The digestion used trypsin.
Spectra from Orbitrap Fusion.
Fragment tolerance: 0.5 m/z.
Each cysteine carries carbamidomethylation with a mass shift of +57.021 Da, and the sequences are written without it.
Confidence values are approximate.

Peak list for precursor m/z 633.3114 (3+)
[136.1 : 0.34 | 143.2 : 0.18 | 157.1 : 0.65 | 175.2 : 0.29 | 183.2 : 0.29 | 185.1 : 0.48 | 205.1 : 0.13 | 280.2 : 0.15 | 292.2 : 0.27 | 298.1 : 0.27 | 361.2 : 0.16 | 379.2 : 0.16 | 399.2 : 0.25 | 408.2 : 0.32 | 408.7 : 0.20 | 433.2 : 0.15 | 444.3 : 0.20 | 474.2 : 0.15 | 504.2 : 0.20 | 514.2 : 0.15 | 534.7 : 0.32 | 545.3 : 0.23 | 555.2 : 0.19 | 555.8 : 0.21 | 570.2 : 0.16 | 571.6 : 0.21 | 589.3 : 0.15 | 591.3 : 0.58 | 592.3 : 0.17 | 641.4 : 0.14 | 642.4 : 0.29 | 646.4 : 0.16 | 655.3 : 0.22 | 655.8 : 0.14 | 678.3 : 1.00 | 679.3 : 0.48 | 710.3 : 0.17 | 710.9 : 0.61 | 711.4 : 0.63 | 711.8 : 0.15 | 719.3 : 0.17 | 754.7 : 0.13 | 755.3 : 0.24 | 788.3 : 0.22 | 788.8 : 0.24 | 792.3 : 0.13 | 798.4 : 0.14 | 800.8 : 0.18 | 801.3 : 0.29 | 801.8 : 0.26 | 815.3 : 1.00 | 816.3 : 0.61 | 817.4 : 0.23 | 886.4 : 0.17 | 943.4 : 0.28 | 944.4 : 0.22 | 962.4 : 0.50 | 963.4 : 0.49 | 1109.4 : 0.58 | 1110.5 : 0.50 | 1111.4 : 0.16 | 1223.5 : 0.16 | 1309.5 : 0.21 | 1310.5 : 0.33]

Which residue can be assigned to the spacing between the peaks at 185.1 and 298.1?
The gap comes to 113.0. The residue that fits is leucine or isoleucine (L/I), residue mass 113.1.

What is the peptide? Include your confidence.
SPLYQSLFFHSSSQNR
Conf.: 99%

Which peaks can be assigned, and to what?
136.1 Imm-Y
157.1 y1-H2O or a2
175.2 y1
185.1 b2
280.2 b3-H2O
298.1 b3
399.2 y3-H2O
408.2 y10^3 or y7^2
433.2 a4
504.2 y4
555.8 y9^2
589.3 b5
591.3 y5
592.3 y5 13C
655.3 y11^2
678.3 y6
679.3 y6 13C
710.3 y12-H2O^2
719.3 y12^2
798.4 y7-NH3
801.3 y13^2
815.3 y7
816.3 y7 13C
962.4 y8
1109.4 y9
1110.5 y9 13C
1309.5 y11

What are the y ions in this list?
y1, y4, y5, y6, y7, y8, y9, y11, y12 and y13.

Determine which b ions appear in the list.
b2, b3 and b5.